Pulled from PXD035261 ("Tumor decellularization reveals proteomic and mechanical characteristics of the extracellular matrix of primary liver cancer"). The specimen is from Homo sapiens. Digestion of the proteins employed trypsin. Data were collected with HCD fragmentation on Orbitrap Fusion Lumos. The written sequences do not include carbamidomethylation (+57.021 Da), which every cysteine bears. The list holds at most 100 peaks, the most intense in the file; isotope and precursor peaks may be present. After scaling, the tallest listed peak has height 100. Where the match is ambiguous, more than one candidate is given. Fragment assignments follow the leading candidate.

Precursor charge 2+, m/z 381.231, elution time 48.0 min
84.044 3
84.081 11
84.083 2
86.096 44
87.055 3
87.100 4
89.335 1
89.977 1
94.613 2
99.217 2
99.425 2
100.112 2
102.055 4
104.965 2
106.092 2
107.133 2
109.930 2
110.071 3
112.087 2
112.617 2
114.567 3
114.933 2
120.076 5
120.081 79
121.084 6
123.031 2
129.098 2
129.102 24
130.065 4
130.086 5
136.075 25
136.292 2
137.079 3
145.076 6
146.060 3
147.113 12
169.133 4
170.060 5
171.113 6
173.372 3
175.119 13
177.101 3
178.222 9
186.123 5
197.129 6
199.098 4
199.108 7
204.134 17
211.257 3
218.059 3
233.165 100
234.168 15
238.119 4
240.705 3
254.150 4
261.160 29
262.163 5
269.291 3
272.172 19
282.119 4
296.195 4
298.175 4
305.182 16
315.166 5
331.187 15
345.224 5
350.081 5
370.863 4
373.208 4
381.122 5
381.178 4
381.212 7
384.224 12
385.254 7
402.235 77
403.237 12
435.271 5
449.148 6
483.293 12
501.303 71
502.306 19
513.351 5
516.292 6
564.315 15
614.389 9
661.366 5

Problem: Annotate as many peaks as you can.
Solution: 147.113 y1 | 204.134 y2 | 305.182 y3 | 402.235 y4 | 501.303 y5 | 614.389 y6 | 261.160 b2 | 129.102 y1-18 | 130.086 y1-17 | 186.123 y2-18 | 384.224 y4-18 | 483.293 y5-18 | 233.165 a2 | 169.133 int. VP-28 | 171.113 int. PT-28 | 197.129 int. VP | 199.108 int. PT | 298.175 int. VPT | 84.081 imm K-17 | 86.096 imm L/I | 120.081 imm F | 87.100 imm L/I iso1 | 121.084 imm F iso1 | 234.168 a2 iso1 | 262.163 b2 iso1 | 403.237 y4 iso1 | 502.306 y5 iso1

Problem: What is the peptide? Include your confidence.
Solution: FIVPTGK (very strong)

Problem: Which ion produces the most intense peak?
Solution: For m/z 233.165, the assignment is a2: the first 2 residues (FI), charge 1+, minus CO.

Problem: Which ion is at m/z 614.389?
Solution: At m/z 614.389 the ion is y6, which denotes the last 6 residues (IVPTGK), charge 1+.